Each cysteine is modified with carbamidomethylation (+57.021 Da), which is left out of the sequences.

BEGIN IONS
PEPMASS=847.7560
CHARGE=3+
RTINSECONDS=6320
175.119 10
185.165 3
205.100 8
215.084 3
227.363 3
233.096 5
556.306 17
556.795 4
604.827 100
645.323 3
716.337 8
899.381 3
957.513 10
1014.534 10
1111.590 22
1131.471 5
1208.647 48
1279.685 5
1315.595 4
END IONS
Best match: TMSGSPVAGEMTLAPPGPGEVLVGMR
Estimated confidence: strong, 90%
Modified residues: none | Molecular formula: C108H181N29O35S3 | Precursor error: +1.0 ppm | Intensity explained: 91% | Cleavages seen: 7 of 25 | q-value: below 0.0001 | Protein: Alcohol dehydrogenase, zinc-binding domain protein (Pden_1389, A1B1U6) | Position in protein: 12-37 | Observed mass: 2540.246 Da | Order taken from the database: T1-M2, S3-L13, P18-M25
Matched peaks: y1 = 175.119, a2 = 205.100, b2-H2O = 215.084, b2 = 233.096, y11++ = 556.306, y12++ = 604.827, y9 = 957.513, y10 = 1014.534, y11 = 1111.590, b12-H2O = 1131.471, y12 = 1208.647, y13 = 1279.685, b14-H2O = 1315.595

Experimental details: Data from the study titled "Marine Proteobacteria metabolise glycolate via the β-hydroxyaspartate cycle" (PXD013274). The sample is from Paracoccus denitrificans PD1222. Recorded for this sample: strain: PD1222; material: cells; time: mid-exponential phase; extract: SDS lysate, tryptic peptides (SP3). Enzyme: trypsin. Data acquired on Q Exactive.